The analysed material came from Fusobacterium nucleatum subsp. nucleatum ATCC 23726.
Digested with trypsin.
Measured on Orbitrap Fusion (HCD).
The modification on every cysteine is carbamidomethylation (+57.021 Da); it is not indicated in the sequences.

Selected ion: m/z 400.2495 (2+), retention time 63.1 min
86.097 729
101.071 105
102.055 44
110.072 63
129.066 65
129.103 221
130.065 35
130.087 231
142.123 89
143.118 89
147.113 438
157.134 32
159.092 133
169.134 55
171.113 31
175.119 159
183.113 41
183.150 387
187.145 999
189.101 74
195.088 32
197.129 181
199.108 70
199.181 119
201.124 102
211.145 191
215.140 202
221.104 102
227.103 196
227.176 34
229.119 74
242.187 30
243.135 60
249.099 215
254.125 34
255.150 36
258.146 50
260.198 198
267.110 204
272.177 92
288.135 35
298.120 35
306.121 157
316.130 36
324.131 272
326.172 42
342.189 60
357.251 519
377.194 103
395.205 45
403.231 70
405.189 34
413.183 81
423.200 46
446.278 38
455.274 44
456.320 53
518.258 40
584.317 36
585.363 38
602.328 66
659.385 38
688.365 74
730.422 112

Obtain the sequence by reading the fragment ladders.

The precursor at m/z 400.2495, charge 2+, has a neutral mass of 798.484 Da.

Take water plus a proton (19.018) as the start and read the y series from the C-terminus:
y1 147.113: +128.095 = K
y2 260.198: +113.085 = L/I
y3 357.251: +97.053 = P
y4 456.320: +99.069 = V
y5 585.363: +129.043 = E
Delta (MH+ - last y): 214.13 = perhaps L/I + T (order unknown)

Partial sequence: [214.13 Da]EVPLK. Leu and Ile weigh the same, so both are written L.

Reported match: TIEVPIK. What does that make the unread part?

TI accounts for the 214.13 gap (calc. 214.132).
The peptide's calculated mass is 798.485 Da.

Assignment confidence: high
Peak annotations:
a2: 187.145
immonium L/I: 86.097
y3: 357.251
y1: 147.113
internal PI-CO: 183.150
y1-NH3: 130.087
y1-H2O: 129.103
b2: 215.140
y2: 260.198
internal PI: 211.145
b2-H2O: 197.129
internal EV-CO: 201.124
internal EV: 229.119
internal IE: 243.135
y4: 456.320
immonium E: 102.055
b3-H2O: 326.172
y5: 585.363
y2-H2O: 242.187